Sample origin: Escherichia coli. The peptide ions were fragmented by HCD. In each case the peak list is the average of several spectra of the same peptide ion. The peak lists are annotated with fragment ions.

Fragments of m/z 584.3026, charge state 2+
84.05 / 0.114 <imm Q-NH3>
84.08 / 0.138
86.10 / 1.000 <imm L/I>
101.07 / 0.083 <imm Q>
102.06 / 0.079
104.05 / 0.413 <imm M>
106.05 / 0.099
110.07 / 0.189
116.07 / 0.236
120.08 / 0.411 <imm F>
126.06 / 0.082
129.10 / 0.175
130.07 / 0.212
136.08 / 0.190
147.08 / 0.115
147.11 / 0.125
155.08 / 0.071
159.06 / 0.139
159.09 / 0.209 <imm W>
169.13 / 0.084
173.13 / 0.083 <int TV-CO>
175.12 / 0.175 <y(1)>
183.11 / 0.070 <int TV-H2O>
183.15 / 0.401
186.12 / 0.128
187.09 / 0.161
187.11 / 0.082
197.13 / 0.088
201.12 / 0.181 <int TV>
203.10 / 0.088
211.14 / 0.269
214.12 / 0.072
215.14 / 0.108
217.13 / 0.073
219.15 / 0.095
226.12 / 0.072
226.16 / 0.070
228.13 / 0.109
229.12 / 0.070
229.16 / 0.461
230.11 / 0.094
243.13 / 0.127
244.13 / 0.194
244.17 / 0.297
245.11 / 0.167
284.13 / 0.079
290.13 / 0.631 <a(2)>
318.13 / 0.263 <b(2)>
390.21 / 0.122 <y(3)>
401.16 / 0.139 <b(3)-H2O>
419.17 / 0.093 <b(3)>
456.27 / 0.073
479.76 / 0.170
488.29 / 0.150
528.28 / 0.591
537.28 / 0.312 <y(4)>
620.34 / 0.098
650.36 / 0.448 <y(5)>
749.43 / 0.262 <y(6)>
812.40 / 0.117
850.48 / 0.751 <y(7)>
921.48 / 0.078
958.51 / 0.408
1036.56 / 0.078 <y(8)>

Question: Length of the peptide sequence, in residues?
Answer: Peptide length = 9 residues.

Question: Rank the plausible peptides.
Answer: MWTVLFSQR, probability 99%

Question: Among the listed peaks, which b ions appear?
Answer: b2 and b3.

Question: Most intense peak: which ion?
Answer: m/z 86.10 is identified as imm L/I, representing the immonium ion of leucine or isoleucine.

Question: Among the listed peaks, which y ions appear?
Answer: y1, y3, y4, y5, y6, y7 and y8.